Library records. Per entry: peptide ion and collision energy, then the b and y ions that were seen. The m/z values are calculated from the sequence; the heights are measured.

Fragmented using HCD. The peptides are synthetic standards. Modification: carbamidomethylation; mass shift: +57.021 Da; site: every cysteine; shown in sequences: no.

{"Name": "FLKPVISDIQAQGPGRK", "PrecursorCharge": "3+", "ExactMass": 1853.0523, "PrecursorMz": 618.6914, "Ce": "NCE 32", "peak_mz": [147.113,261.160,357.206,450.763,457.288,477.778,514.310,578.807,635.349,642.368,684.883,698.460,713.405,733.410,797.457,841.464,900.519,954.548,1013.603,1069.575,1156.607,1269.691], "rel_int": [31.7,11.8,6.2,8.7,10.3,7.7,29.9,3.9,19.1,21.4,7.0,6.5,42.2,100.0,22.4,21.3,20.5,8.4,6.9,4.7,15.0,7.6], "assignment": ["y1","b2","y7++","b8++","y4","y9++","y5","y11++","y12++","y6","y13++","b6","y7","y14++","y15++","y8","b8","y9","b9","y10","y11","y12"]}

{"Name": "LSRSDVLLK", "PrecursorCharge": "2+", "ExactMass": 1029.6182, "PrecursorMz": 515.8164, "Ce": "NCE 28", "peak_mz": [147.113,260.197,373.281,386.222,472.349,559.283,658.352,771.436,884.520], "rel_int": [70.3,36.7,6.3,6.5,12.7,23.7,36.0,100.0,77.5], "assignment": ["y1","y2","y3","b7++","y4","b5","b6","b7","b8"]}

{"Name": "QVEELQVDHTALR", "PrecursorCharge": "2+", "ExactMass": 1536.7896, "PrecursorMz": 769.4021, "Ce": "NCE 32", "peak_mz": [175.119,228.134,288.203,357.177,359.240,460.288,470.254,486.219,526.796,591.317,597.347,599.304,655.839,705.373,939.501,941.457,1052.585,1078.516,1179.564,1181.627,1250.601,1310.670,1363.685], "rel_int": [73.4,4.2,29.1,3.4,56.0,91.0,9.2,3.1,13.8,10.6,100.0,13.4,22.1,8.7,44.8,4.4,26.5,11.0,6.3,19.4,4.0,27.7,8.9], "assignment": ["y1","b2","y2","b3","y3","y4","y8++","b4","y9++","y10++","y5","b5","y11++","y12++","y8","b8","y9","b9","b10","y10","b11","y11","b12"]}

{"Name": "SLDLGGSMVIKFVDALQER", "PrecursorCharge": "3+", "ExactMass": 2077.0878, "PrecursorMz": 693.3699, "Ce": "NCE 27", "peak_mz": [175.119,201.123,316.150,429.234,545.304,553.304,616.341,674.371,724.900,731.368,768.416,796.927,825.438,830.437,881.980,939.493,977.505,1105.600,1218.684], "rel_int": [8.8,30.2,40.3,2.8,3.1,4.7,16.3,9.1,4.3,14.0,3.3,16.3,89.7,8.6,37.0,100.0,17.0,11.2,9.3], "assignment": ["y1","b2","b3","b4","y4","y9++","y5","b13++","y12++","y6","y13++","y14++","y15++","y7","y16++","y17++","y8","y9","y10"]}

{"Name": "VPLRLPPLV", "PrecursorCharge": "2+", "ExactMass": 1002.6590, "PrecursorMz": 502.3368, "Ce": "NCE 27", "peak_mz": [118.086,197.128,231.170,290.202,310.213,328.223,338.729,387.255,425.276,443.797,452.803,466.314,538.360,579.398,676.450,694.461,807.545,886.587,904.598], "rel_int": [9.3,7.1,0.9,2.2,1.0,6.2,48.2,44.0,24.3,23.1,100.0,7.9,3.6,22.2,5.2,5.0,21.2,24.5,20.7], "assignment": ["y1","b2","y2","b5++","b3","y3","b6++","b7++","y4","b8++","y8++","b4","y5","b5","b6","y6","y7","b8","y8"]}

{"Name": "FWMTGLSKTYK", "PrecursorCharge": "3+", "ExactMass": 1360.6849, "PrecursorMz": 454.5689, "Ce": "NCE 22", "peak_mz": [147.113,270.163,313.679,334.155,370.221,398.732,411.224,449.256,465.195,514.776,539.319,566.243,607.816,623.265,626.351,739.435,796.456,897.504,1028.544], "rel_int": [1.6,0.2,1.3,19.5,0.3,2.9,1.1,12.2,0.4,100.0,0.4,0.2,35.9,0.9,4.4,0.4,7.2,7.8,0.8], "assignment": ["y1","y4++","y5++","b2","y6++","y7++","y3","y8++","b3","y9++","y4","b4","y10++","b5","y5","y6","y7","y8","y9"]}

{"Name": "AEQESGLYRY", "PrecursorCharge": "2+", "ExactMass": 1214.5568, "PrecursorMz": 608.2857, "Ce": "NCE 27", "peak_mz": [182.081,201.087,329.146,336.179,338.182,379.695,444.217,458.188,501.246,508.246,517.749,545.220,572.767,602.242,614.330,671.351,715.326,758.383,878.389,887.426,1015.484,1034.490,1144.527], "rel_int": [5.5,58.9,33.7,0.4,27.4,6.7,0.7,13.7,59.3,22.2,3.0,4.0,2.5,1.4,16.8,60.6,2.0,100.0,0.7,73.8,50.0,1.7,1.2], "assignment": ["y1","b2","b3","y5++","y2","y6++","y7++","b4","y3","y8++","b9++","b5","y9++","b6","y4","y5","b7","y6","b8","y7","y8","b9","y9"]}

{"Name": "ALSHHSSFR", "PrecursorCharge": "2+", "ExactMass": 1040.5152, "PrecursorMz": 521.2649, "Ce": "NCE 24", "peak_mz": [175.119,185.128,317.159,385.688,409.219,429.204,485.746,496.251,546.278,633.310,770.369,857.401], "rel_int": [6.9,12.6,6.5,55.0,19.9,100.0,18.1,28.4,8.4,61.5,14.6,30.9], "assignment": ["y1","b2","y5++","y6++","y3","y7++","y8++","y4","b5","y5","y6","y7"]}

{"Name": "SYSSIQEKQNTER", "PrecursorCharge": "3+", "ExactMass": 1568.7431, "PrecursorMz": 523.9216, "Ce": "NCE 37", "peak_mz": [175.119,251.103,304.162,338.135,388.206,405.209,452.728,516.757,519.252,573.299,616.815,633.802,647.311,660.331,741.863,775.406,904.448,1032.507,1145.591], "rel_int": [32.2,39.3,10.3,4.3,11.8,15.9,4.3,18.9,46.9,31.2,27.1,1.5,76.4,100.0,1.8,75.5,89.8,70.7,7.5], "assignment": ["y1","b2","y2","b3","y6++","y3","y7++","y8++","y4","y9++","y10++","b11++","y5","y11++","y12++","y6","y7","y8","y9"]}